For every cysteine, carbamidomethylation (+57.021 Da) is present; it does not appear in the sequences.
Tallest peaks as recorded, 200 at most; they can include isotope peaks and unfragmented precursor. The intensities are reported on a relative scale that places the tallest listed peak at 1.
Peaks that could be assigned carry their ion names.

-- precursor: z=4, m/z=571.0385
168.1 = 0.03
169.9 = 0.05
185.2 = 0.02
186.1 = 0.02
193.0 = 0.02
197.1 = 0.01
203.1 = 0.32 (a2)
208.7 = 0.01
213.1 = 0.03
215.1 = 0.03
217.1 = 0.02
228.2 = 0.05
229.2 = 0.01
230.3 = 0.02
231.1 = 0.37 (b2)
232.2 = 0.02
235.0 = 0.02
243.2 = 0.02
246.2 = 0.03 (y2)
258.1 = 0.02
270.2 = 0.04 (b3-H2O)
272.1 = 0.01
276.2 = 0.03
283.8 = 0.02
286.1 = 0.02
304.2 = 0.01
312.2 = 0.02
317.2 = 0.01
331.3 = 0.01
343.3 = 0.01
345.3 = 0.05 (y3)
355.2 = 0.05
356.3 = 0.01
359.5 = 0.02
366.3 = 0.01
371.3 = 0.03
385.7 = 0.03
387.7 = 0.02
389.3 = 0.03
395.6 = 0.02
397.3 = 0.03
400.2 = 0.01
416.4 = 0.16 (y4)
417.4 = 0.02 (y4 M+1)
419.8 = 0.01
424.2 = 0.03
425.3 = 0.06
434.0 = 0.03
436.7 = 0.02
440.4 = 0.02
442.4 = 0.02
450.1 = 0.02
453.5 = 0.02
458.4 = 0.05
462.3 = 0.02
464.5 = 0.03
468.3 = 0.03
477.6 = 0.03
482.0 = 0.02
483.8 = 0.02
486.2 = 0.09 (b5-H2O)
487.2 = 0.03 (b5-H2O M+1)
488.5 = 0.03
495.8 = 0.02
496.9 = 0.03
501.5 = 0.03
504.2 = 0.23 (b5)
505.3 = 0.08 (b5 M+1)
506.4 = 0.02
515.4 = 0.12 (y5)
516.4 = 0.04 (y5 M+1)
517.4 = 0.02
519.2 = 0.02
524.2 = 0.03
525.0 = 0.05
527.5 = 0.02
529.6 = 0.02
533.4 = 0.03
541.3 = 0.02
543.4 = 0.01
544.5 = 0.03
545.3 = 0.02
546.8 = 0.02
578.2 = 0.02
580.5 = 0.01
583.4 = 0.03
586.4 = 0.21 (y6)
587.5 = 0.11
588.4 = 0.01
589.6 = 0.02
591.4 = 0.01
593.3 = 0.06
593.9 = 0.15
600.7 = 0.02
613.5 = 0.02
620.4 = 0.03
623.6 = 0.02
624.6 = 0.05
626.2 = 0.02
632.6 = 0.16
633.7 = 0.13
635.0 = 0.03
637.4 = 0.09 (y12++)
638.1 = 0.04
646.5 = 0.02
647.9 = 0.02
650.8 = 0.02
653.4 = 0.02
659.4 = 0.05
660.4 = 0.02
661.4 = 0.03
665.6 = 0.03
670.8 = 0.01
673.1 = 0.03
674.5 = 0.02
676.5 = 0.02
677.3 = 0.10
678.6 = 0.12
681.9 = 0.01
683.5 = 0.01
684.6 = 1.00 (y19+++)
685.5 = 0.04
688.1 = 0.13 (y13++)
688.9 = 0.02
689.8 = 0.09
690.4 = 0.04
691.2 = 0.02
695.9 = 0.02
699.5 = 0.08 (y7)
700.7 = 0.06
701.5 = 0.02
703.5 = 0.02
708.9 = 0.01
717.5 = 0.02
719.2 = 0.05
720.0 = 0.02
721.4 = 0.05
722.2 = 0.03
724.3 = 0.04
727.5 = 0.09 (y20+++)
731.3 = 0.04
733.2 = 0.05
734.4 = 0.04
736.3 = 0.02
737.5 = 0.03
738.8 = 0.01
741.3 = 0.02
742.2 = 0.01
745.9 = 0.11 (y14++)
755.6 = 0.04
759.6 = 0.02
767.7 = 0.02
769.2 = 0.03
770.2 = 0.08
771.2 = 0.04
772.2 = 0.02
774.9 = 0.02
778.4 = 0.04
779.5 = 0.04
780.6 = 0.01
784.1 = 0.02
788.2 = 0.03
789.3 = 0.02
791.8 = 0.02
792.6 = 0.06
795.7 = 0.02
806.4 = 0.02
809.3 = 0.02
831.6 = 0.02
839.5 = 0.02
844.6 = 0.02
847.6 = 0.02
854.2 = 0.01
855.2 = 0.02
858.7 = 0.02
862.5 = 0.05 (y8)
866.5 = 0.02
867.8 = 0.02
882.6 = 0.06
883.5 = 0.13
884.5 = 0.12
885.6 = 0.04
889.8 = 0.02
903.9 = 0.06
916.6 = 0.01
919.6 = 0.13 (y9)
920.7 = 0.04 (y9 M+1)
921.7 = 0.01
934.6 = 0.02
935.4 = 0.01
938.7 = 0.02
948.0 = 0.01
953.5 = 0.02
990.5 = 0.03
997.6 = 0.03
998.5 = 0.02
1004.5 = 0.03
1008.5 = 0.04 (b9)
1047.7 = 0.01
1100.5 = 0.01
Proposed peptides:
  TEGESCKN(deam)TPEKGYLAVAVVK	95%
PTMs: deamidation on N8; Elemental formula: C98H161N25O35S; Calculated mass: 2280.1308 Da; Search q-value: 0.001; Taxon: Bos taurus

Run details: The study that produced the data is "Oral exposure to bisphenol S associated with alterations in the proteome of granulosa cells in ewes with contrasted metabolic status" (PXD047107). Sample: Ovis aries. The study examines how chronic oral bisphenol S exposure (0 or 50 µg/kg/day) affects the granulosa cell proteome of ewes on restricted or well-fed diets, in a 2x2 design with 4 pooled biological replicates per group. Proteolysis: trypsin. The peptides were measured on LTQ Orbitrap Velos. MS2 resolution: low (0.5 m/z tolerance).